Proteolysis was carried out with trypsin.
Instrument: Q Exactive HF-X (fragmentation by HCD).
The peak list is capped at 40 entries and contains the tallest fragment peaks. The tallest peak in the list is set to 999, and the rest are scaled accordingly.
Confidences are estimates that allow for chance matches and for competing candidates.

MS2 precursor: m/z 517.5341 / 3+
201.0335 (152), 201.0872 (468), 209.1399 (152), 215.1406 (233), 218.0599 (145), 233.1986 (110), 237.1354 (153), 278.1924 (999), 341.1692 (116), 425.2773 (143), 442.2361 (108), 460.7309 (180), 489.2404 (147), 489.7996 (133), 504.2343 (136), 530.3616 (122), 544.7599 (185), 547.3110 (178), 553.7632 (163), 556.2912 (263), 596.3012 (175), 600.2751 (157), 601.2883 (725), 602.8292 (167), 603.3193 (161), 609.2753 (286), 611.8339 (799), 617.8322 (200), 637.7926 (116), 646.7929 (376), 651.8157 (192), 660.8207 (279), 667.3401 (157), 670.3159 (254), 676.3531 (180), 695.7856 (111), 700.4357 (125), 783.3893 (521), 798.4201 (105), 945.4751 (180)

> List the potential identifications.
- C[Carbamidomethyl]GEEGHLS[Phospho]PYC[Carbamidomethyl]R[Label:13C(6)]: 99%

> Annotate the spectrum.
b2 (218.06), y2 (341.17), y7-H3PO4++ (460.73), y8-H3PO4++ (489.24), y3 (504.23), y9-H3PO4++ (553.76), y4 (601.29), y11-H3PO4++ (646.79), y5-H3PO4 (670.32), y11++ (695.79), y6-H3PO4 (783.39)

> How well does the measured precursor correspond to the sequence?
The m/z calculates to 517.5335, so the error is +1.2 ppm.